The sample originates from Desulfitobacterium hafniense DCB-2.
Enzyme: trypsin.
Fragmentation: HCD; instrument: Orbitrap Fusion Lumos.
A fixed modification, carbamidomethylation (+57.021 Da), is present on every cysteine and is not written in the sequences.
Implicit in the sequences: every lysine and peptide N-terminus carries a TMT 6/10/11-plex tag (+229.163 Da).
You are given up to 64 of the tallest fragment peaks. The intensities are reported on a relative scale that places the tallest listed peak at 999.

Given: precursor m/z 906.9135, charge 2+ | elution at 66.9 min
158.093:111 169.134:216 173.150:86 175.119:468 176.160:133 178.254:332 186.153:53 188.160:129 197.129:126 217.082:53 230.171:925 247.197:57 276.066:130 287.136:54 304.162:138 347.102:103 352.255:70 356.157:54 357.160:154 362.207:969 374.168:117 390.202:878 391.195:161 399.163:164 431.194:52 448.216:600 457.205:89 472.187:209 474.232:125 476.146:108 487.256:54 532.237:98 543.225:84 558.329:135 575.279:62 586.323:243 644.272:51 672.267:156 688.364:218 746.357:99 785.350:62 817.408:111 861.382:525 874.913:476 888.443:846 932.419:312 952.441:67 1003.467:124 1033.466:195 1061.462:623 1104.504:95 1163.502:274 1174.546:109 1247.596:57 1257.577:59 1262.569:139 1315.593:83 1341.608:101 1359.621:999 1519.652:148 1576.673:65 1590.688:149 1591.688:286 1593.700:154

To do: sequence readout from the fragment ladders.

The 2+ precursor at m/z 906.9135 corresponds to a neutral mass of 1811.812 Da.

y ions, from the C-terminus, starting at water plus a proton (19.018):
y1 175.119: +156.101 = R
y2 304.162: +129.043 = E
y3 391.195: +87.033 = S
y? 952.441: +561.246 = residues not identified by this step
Intact peptide (MH+) less the final y ion: 860.38 = residues not identified by this step

b fragments, read from the N-terminus, starting with one proton (1.007):
b1 390.202: +389.195 = C(+57.02) with the terminal +229.16
b2 487.256: +97.054 = P
b3 586.323: +99.067 = V
b4 746.357: +160.034 = C(+57.02)
b5 861.382: +115.025 = D
b6 932.419: +71.037 = A
b7 1061.462: +129.043 = E
b8 1174.546: +113.084 = L/I

The complement of y 391.195 lies 248.09 from b 1174.546: a gap that may be M(+15.99) + T (this step gives no order)

Partial sequence: CPVCDAEL[248.09 Da]SER. Any L could be I.

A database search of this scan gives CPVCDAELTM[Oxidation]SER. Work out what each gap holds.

248.09 = TM[Oxidation] (calculated 248.083)
Its calculated mass is 1811.805 Da, and the precursor gives 1811.812.

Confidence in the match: 99%
Peak assignments: y1 (175.119), y2 (304.162), y3 (391.195), y8 (952.441), b1 (390.202), b2 (487.256), b3 (586.323), b4 (746.357), b5 (861.382), b6 (932.419), b7 (1061.462), b8 (1174.546), y1-17 (158.093), y2-17 (287.136), y3-17 (374.168), y4-64 (474.232), y5-64 (575.279), y6-64 (688.364), y7-64 (817.408), y8-64 (888.443), y9-64 (1003.467), y10-64 (1163.502), y11-64 (1262.569), y12-64 (1359.621), b9-18 (1257.577), a1 (362.207), a3 (558.329), a7 (1033.466), p-64^2 (874.913), CDA internal (347.102), PVC internal (357.160), PVCD internal (472.187), CDAE internal (476.146), PVCDA internal (543.225), PVCDAE internal (672.267), tag ion (230.171)